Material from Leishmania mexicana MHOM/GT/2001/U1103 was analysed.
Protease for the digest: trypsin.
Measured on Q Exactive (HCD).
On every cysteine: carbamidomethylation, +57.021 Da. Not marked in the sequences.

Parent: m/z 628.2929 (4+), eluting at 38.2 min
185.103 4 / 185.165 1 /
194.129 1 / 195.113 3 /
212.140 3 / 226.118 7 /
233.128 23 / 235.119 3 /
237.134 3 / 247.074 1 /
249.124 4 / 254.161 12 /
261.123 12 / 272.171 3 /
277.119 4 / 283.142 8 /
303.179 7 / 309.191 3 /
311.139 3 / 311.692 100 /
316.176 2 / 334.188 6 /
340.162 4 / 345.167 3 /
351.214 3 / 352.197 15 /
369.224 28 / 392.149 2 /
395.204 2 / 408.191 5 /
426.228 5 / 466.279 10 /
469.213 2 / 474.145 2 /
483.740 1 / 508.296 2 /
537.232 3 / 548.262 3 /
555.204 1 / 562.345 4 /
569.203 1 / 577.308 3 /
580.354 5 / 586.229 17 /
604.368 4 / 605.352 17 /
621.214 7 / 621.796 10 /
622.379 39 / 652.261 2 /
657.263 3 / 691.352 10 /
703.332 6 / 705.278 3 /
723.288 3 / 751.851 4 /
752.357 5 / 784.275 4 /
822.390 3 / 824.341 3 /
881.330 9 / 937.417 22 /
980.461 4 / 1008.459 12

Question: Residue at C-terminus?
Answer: R, that is, arginine.

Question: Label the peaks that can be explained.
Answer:
y5²⁺: 311.692
y5: 622.379
y3: 369.224
internal PY-CO: 233.128
b9: 937.417
internal PQGGMD: 586.229
y5-NH3: 605.352
b3: 352.197
internal PY: 261.123
b10: 1008.459
y2-H2O: 254.161
b7: 691.352
y10²⁺: 621.796
internal YF-CO: 283.142
y5-NH3²⁺: 303.179
internal PQ: 226.118
b3-H2O: 334.188
y11²⁺: 703.332
y12²⁺ M+1: 752.357
internal PYF: 408.191
y7²⁺: 426.228
internal FE: 277.119
a10: 980.461
internal FE-CO: 249.124
internal PQGG: 340.162
y12²⁺: 751.851
y9²⁺: 548.262
b5: 577.308
internal HP: 235.119
y3-H2O: 351.214
y2: 272.171
b8: 822.390
internal YF: 311.139
internal PYFE: 537.232
internal PP: 195.113
y4-NH3: 508.296
internal EDND: 474.145
internal PYFED: 652.261
b9²⁺: 469.213
internal MD: 247.074
internal YFED: 555.204
y8²⁺: 483.740

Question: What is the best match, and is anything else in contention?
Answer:
1. ITHPQGGMDAPYFEDNDPRPPR, secure, 99%